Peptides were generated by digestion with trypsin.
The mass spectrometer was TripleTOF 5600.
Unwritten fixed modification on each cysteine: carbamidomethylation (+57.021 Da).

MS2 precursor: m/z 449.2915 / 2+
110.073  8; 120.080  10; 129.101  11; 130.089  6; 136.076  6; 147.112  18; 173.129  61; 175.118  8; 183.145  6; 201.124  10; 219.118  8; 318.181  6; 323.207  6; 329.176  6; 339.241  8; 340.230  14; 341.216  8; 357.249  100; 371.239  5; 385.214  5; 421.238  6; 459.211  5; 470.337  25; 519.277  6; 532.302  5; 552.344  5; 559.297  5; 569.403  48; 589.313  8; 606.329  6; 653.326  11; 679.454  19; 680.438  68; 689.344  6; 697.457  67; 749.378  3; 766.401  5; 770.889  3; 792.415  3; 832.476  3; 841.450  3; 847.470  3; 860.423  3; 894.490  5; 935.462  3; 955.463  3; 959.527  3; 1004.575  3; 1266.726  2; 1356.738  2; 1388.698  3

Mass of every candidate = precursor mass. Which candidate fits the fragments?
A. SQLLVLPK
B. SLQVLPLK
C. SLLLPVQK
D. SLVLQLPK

B fits best.

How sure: firm, 99%
Ions assigned:
129.101 → y1-H2O
130.089 → y1-NH3
147.112 → y1
173.129 → a2
201.124 → b2
329.176 → b3
339.241 → y3-H2O
341.216 → internal LQV
357.249 → y3
470.337 → y4
569.403 → y5
680.438 → y6-NH3
697.457 → y6